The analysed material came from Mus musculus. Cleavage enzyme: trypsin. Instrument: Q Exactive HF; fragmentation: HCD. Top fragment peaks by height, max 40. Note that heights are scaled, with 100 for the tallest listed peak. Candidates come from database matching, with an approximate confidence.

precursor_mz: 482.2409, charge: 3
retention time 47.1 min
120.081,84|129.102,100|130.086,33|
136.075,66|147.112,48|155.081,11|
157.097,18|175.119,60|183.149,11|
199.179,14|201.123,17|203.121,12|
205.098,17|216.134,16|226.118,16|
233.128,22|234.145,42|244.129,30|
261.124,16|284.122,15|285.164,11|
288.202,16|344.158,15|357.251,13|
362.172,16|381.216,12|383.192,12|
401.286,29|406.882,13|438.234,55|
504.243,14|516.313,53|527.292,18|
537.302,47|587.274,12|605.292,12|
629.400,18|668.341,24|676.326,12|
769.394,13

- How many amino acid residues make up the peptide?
  Length: 13 residues.

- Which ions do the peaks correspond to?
  y1 +K: 147.112
y2 +S: 234.145
y3 +F: 381.216
y4 +G: 438.234
y5 +V: 537.302
y6 +M: 668.341
y7 +T: 769.394
b2 +KD: 244.129
b4 +PY: 504.243
b5 +T: 605.292
b6 +A: 676.326
y1-H2O: 129.102
y1-NH3: 130.086
b2-H2O: 226.118
b5-H2O: 587.274
a2: 216.134
int(VG): 157.097
int(GF): 205.098
int(PY-CO): 233.128
int(PY): 261.124
int(PYT-H2O): 344.158
int(PYT): 362.172
immonium F: 120.081
immonium Y: 136.075

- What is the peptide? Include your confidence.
  KDPYTATMVGFSK
Confidence: 0.99

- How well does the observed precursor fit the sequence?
  The error is -4.1 ppm, given a calculated m/z of 482.2429.

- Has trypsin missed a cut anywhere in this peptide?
  1 altogether: after K1.

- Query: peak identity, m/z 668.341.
  That peak, m/z 668.341, is y6: the last 6 residues (MVGFSK), charge 1+.